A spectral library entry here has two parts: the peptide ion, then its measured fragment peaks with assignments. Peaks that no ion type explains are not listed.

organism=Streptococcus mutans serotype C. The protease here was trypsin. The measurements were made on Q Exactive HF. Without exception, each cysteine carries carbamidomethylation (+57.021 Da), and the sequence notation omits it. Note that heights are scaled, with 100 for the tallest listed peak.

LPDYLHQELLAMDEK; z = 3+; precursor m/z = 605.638
129.102 (49%) "y1-H2O"
130.086 (27%) "y1-NH3"
136.076 (15%) "imm. Y"
147.113 (39%) "y1"
175.090 (7%) "internal AM-CO"
183.149 (21%) "a2"
185.092 (20%) "internal PD-CO"
185.128 (6%) "internal LA"
203.085 (7%) "internal AM"
211.144 (13%) "b2"
213.087 (56%) "internal PD"
245.077 (9%) "internal DE"
247.075 (13%) "internal MD"
251.102 (11%) "internal DY-CO"
251.149 (12%) "internal LH"
258.109 (6%) "internal QE"
258.144 (100%) "y2-H2O"
266.124 (14%) "internal HQ"
276.155 (88%) "y2"
279.097 (12%) "internal DY"
318.111 (16%) "internal AMD"
326.170 (7%) "b3"
371.194 (6%) "internal QEL"
373.170 (7%) "y3-H2O"
376.151 (59%) "internal PDY"
391.181 (44%) "y3"
395.165 (7%) "internal HQE"
414.213 (9%) "internal YLH"
434.223 (6%) "b7^2"
447.153 (6%) "internal AMDE"
461.238 (18%) "a4"
489.234 (22%) "b4"
498.742 (56%) "b8^2"
508.251 (13%) "internal LHQE"
522.222 (45%) "y4"
529.239 (13%) "internal DYLH"
529.763 (10%) "y9-H2O^2"
542.274 (6%) "internal YLHQ"
555.285 (18%) "b9^2"
567.942 (25%) "y14^3"
593.259 (91%) "y5"
598.297 (30%) "y10-H2O^2"
607.297 (44%) "y10^2"
626.292 (43%) "internal PDYLH"
663.838 (11%) "y11^2"
706.343 (66%) "y6"
739.373 (9%) "b6"
745.370 (19%) "y12^2"
754.352 (20%) "internal PDYLHQ"
794.373 (15%) "y13-NH3^2"
802.884 (47%) "y13^2"
819.427 (43%) "y7"
842.399 (6%) "y14-H2O^2"
842.898 (10%) "y14-NH3^2"
851.409 (58%) "y14^2"
930.456 (10%) "y8-H2O"
948.470 (49%) "y8"
996.477 (61%) "b8"
1058.519 (10%) "y9-H2O"
1059.503 (27%) "y9-NH3"
1076.527 (46%) "y9"
1109.562 (37%) "b9"
1213.586 (51%) "y10"
1326.668 (8%) "y11"
Match confidence: almost certain

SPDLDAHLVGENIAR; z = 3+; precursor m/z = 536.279
157.097 (70%) "a2"
175.119 (32%) "y1"
185.092 (45%) "b2"
246.156 (10%) "y2"
282.108 (7%) "b3-H2O"
300.119 (20%) "b3"
322.188 (12%) "internal AHL"
324.129 (17%) "internal DAH"
344.145 (12%) "internal DLD"
437.214 (12%) "internal LDAH"
441.198 (9%) "internal PDLD"
473.283 (22%) "y4"
512.233 (12%) "internal PDLDA"
602.327 (9%) "y5"
659.346 (100%) "y6"
741.389 (5%) "y7-NH3"
758.415 (80%) "y7"
871.499 (40%) "y8"
1008.560 (6%) "y9"
Match confidence: almost certain